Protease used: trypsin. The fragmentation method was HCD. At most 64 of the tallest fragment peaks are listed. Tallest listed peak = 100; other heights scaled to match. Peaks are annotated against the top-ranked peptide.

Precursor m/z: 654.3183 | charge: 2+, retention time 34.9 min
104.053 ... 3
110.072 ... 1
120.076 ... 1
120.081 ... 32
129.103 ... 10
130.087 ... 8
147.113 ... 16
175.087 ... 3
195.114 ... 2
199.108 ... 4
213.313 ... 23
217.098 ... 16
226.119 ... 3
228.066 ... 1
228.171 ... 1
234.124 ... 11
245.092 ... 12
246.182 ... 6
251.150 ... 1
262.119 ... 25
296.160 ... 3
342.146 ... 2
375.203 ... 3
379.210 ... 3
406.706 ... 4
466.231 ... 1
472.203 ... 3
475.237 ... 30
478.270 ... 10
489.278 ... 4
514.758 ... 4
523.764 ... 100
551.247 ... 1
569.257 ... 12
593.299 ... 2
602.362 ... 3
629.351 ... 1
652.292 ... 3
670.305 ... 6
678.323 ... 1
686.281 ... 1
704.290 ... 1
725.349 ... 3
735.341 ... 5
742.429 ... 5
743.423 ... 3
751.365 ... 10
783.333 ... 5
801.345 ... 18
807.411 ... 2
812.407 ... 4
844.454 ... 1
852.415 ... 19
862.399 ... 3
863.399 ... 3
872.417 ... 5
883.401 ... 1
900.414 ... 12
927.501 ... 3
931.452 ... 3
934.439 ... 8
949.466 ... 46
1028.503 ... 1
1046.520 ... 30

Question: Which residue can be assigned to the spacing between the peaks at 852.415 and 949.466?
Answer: The spacing of 97.051 matches proline (P), whose residue mass is 97.053.

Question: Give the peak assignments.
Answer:
immonium M 104.05
immonium F 120.08
y1-H2O+ 129.10
y1-NH3+ 130.09
y1+ 147.11
internal PP 195.11
internal PT 199.11
y2-H2O+ 228.17
a2+ 234.12
b2-NH3+ 245.09
y2+ 246.18
b2+ 262.12
internal PPT 296.16
b3-NH3+ 342.15
y9-H2O++ 466.23
internal PTGTD 472.20
y9++ 475.24
y4+ 478.27
y10-H2O++ 514.76
y10++ 523.76
internal PPTGTD 569.26
y5+ 593.30
y7+ 751.37
y8+ 852.42
y9-H2O+ 931.45
y9+ 949.47
y10-H2O+ 1028.50
y10+ 1046.52

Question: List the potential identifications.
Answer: FNPPTGTDTMVK
Probability correct: 99%